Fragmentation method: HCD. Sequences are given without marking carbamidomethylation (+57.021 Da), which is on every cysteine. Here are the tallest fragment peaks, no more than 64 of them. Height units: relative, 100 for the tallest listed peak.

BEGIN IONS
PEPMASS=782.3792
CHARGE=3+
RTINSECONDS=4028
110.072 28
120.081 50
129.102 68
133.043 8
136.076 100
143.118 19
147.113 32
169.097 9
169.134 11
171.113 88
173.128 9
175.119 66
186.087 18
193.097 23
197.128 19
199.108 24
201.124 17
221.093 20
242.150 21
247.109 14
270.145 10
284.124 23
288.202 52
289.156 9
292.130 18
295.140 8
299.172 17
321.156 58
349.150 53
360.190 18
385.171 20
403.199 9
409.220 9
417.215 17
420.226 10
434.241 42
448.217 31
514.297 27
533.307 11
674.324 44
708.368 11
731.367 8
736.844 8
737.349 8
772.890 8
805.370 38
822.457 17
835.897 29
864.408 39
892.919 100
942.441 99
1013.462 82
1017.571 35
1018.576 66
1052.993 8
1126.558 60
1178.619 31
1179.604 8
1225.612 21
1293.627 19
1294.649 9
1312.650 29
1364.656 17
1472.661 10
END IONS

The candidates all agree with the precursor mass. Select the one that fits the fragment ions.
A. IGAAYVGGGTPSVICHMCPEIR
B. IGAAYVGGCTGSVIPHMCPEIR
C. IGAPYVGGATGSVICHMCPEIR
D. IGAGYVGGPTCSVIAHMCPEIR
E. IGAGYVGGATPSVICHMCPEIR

The peptide is IGAGYVGGPTCSVIAHMCPEIR (D). b and y ion matches: 8 for A, 8 for B, 8 for C, 18 for D and 12 for E.

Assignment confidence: 99%
Peak labels:
mz,ion
892.92,y16^2
136.08,Imm-Y
942.44,y7
171.11,b2
1013.46,y8
175.12,y1
1126.56,y9
349.15,internal GAGY
288.20,y2
674.32,y5
864.41,y15^2
805.37,y6
1312.65,y11
835.90,y14^2
110.07,Imm-H
514.30,y4
199.11,internal PT
193.10,internal GY-28
1225.61,y10
242.15,b3
221.09,internal GY
143.12,a2
292.13,internal AGY
186.09,internal GAG
299.17,b4
1472.66,y12
1294.65,y11-18
737.35,y12^2 M+1
133.04,Imm-C(cam)
736.84,y12^2